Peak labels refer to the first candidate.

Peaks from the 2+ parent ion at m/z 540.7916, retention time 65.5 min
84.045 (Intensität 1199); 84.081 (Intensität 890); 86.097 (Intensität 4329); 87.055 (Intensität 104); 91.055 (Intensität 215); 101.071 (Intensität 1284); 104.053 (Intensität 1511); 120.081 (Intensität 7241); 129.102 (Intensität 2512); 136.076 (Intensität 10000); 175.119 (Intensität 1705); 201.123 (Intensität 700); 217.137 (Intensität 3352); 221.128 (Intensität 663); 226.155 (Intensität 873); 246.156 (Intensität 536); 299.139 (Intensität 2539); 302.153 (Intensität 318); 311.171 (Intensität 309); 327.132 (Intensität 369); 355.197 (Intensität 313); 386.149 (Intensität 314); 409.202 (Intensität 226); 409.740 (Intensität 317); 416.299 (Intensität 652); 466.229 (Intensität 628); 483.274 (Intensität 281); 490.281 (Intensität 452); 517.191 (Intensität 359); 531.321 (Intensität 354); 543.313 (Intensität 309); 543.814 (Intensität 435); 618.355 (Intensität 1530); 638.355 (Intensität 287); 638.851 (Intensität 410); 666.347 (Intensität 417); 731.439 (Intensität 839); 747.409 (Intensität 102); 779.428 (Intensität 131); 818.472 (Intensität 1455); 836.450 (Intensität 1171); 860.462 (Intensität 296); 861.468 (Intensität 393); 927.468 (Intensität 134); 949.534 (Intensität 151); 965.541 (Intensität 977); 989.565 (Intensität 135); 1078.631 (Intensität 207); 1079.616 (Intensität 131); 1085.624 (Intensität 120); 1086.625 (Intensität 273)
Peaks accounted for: y(4) (466.229), y(6) (666.347), y(7) (779.428), y(8) (836.450), y(9) (949.534), b(3) (302.153), y(1)-H2O (129.102), a(2) (217.137), immonium K-NH3 (84.081), immonium L/I (86.097), immonium M (104.053), immonium F (120.081)
Suggested sequence: MIGLTVGFDK
Estimated probability: 99%
Mods: none; Share of listed intensity explained: 42%; Bonds covered: 5 of 9; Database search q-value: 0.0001; Protein's organism: Mus musculus; Measured neutral mass: 1079.569 Da
Likely co-fragmented peptide: YYQSLFSLSDLKR, 3+, precursor 540.62. Ions: y(1) (175.119), b(2) (327.132), y(3) (416.299), y(4) (531.321), y(5) (618.355), y(6) (731.439), y(7) (818.472), y(8) (965.541)

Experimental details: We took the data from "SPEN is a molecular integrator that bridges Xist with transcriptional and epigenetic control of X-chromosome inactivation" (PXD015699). The material is from Mus musculus. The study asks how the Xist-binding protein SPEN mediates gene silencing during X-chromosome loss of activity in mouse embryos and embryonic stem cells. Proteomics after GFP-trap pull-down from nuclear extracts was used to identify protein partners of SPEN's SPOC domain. Sample details: material: nuclear extract; extract: GFP-trap immunoprecipitate. The protein sample was treated with trypsin for digestion. Note that the data were acquired on Q Exactive HF-X with HCD fragmentation.